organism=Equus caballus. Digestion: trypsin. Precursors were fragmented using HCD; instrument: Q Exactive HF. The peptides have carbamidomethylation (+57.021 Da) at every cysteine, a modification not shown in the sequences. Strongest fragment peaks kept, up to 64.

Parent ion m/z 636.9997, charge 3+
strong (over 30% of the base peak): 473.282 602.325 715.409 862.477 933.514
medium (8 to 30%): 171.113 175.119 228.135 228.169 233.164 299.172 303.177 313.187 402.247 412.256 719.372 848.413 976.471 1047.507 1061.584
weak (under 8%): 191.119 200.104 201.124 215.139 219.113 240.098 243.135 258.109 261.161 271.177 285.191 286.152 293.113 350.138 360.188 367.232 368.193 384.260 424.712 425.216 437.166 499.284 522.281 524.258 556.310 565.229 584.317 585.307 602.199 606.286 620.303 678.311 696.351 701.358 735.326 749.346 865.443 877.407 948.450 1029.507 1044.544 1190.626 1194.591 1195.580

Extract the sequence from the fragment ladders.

Taking the precursor at m/z 636.9997 with its charge of 3+, we get a neutral mass of 1907.977 Da.

y ions read from the C-terminal end; the starting point is water plus a proton (19.018):
y1 175.119: +156.101 = R
y2 303.177: +128.058 = Q
y3 402.247: +99.070 = V
y4 473.282: +71.035 = A
y5 602.325: +129.043 = E
y6 715.409: +113.084 = L/I
y7 862.477: +147.068 = F
y8 933.514: +71.037 = A
y9 1061.584: +128.070 = Q
y10 1190.626: +129.042 = E
From the last y ion up to MH+: 718.36 = a gap, left open

Reading the b ions from the N-terminus, with a proton (1.007) as the start:
b2 171.113: +170.106 = a gap, perhaps A + V, or G + L/I
b3 228.135: +57.022 = G
b4 299.172: +71.037 = A
b5 412.256: +113.084 = L/I
b6 499.284: +87.028 = S
b7 556.310: +57.026 = G
b8 719.372: +163.062 = Y
b9 848.413: +129.041 = E
b10 976.471: +128.058 = Q
b11 1047.507: +71.036 = A

So far the sequence reads <gap 170.106>GALSGYEQAFLEAVQR, with masses in place of the unread parts. Read L as L or I.

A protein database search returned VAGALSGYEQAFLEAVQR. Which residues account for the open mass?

- VA: calculated 170.106, observed 170.106
Total: 1907.974 Da calculated, 1907.977 Da from the precursor.

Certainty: 99%
Marked peaks:
175.119  y1
303.177  y2
402.247  y3
473.282  y4
602.325  y5
715.409  y6
862.477  y7
933.514  y8
1061.584  y9
1190.626  y10
171.113  b2
228.135  b3
299.172  b4
412.256  b5
499.284  b6
556.310  b7
719.372  b8
848.413  b9
976.471  b10
1047.507  b11
286.152  y2-17
584.317  y5-18
1044.544  y9-17
522.281  y9-18^2+
701.358  b8-18
1029.507  b11-18
271.177  a4
384.260  a5
191.119  internal AF-28
200.104  internal QA
201.124  internal LS
215.139  internal LE-28
219.113  internal AF
233.164  internal FL-28
240.098  internal EQ-18
243.135  internal LE
258.109  internal EQ
261.161  internal FL
293.113  internal YE
313.187  internal AGAL
437.166  internal SGYE